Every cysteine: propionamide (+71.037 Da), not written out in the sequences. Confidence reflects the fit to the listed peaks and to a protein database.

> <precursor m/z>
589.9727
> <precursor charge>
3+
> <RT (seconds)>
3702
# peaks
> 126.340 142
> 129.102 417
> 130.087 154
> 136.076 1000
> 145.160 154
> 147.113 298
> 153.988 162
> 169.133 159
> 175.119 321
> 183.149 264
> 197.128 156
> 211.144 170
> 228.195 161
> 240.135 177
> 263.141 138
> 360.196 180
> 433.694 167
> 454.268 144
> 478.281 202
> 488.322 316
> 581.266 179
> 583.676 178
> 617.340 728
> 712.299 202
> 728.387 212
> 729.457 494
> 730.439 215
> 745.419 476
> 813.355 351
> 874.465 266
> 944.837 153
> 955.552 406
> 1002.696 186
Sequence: SGHELGMTPLQELSLR (confidence 0.90)
Modifications: none
Molecular formula: C75H126N22O25S
Calculated monoisotopic mass: 1766.8985 Da
Mass error: -1.3 ppm
Share of listed intensity explained: 28%
Bond coverage: 5 of 15
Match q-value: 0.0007
Protein: ADP ribosylation factor guanine nucleotide exchange factor 2 (ARFGEF2, A0AAA9SU45)
Location: 544-559
Species: Bos taurus
Observed mass: 1766.896 Da
Identified fragments:
| m/z | ion |
|---|---|
| 175.119 | y1 |
| 478.281 | y8^2 |
| 488.322 | y4 |
| 581.266 | b6 |
| 728.387 | y6-NH3 |
| 745.419 | y6 |
| 813.355 | b8 |
| 955.552 | y8 |

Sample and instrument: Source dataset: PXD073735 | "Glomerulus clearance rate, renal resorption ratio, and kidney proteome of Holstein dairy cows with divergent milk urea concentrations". The sample derives from Bos taurus. Sample details: strain: German Holstein; material: kidney cortex and medulla; medium: total mixed ration, 15% crude protein. The protein sample was treated with trypsin for digestion. Spectra from Q Exactive HF.